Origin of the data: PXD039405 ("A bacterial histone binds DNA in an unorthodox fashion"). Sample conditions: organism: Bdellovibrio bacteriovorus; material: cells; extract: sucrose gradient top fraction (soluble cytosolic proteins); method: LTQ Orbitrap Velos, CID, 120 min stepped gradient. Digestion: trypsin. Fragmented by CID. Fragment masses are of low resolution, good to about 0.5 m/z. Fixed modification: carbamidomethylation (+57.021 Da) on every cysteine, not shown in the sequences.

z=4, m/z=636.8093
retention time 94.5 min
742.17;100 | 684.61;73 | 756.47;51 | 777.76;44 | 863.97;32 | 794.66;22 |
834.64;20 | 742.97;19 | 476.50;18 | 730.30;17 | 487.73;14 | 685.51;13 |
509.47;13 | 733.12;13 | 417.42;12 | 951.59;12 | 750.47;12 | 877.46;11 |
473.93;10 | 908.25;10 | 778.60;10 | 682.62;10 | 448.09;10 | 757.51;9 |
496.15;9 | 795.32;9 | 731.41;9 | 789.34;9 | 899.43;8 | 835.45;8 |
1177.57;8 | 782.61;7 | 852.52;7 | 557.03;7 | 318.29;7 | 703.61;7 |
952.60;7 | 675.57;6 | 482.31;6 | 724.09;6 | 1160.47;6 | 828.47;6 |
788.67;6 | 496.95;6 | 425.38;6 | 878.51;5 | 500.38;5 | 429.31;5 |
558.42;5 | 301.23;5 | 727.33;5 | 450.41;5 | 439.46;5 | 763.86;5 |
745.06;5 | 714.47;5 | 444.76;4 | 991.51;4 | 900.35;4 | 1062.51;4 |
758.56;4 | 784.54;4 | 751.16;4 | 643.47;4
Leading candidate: YDSAHGVFNADVSTEGHNLIVNGK
Posterior probability: 0.99
Runners-up: n/a
Elemental formula: C110H166N32O38
Theoretical neutral mass: 2543.2041 Da
Error: +1.6 ppm
Share of listed intensity explained: 61%
Bond coverage: 13 of 23
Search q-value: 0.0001
Neutral mass: 2543.208 Da
Peaks accounted for: {"y3-NH3": 301.23, "y3": 318.29, "y4": 417.42, "y8²⁺": 448.09, "y9²⁺": 476.50, "b9²⁺": 496.15, "y6": 643.47, "b13²⁺": 682.62, "y13²⁺": 684.61, "b7": 730.30, "b7+i": 731.41, "b14²⁺ or y14-H2O²⁺": 733.12, "y14²⁺": 742.17, "y22³⁺": 756.47, "y7": 757.51, "y7+i": 758.56, "y15²⁺": 777.76, "y16²⁺": 834.64, "b8": 877.46, "b8+i": 878.51, "y17²⁺": 908.25, "y9": 951.59, "y9+i": 952.60, "b9": 991.51, "b10": 1062.51, "b11-NH3": 1160.47, "b11": 1177.57}